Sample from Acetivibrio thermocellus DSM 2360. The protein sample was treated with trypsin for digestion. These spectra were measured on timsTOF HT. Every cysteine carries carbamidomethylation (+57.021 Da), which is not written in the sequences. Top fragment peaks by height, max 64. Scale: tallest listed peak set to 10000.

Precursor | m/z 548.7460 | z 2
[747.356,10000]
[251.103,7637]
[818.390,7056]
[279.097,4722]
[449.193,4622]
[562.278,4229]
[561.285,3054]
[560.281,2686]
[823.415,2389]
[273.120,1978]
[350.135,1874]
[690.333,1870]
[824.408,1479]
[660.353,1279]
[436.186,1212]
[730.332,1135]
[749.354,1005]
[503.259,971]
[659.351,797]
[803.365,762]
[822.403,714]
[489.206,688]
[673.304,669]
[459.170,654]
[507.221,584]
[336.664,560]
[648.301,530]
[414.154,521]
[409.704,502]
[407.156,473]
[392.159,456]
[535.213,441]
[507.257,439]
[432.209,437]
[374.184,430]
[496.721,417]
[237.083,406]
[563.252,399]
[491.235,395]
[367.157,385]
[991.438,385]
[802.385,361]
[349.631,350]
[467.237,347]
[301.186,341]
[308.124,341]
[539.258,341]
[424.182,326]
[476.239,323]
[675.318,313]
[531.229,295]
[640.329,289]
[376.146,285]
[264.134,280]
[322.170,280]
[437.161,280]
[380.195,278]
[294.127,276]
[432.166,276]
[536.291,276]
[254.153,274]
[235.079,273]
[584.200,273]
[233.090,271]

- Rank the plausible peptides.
  DYAGQINCR
Confidence: 99%

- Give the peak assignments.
  251.10 = a2+ | 279.10 = b2+ | 350.14 = b3+ | 374.18 = y6++ | 407.16 = b4+ | 409.70 = y7++ | 432.17 = y3-NH3+ | 449.19 = y3+ | 491.24 = y8++ | 507.22 = a5+ | 535.21 = b5+ | 562.28 = y4+ | 648.30 = b6+ | 673.30 = y5-NH3+ | 690.33 = y5+ | 730.33 = y6-NH3+ | 747.36 = y6+ | 818.39 = y7+

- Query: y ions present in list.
  y3, y4, y5, y6, y7 and y8.

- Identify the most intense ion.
  Identity of m/z 747.356: y6+ - the last 6 residues (GQINCR), charge 1+.

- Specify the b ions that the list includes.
  b2, b3, b4, b5 and b6.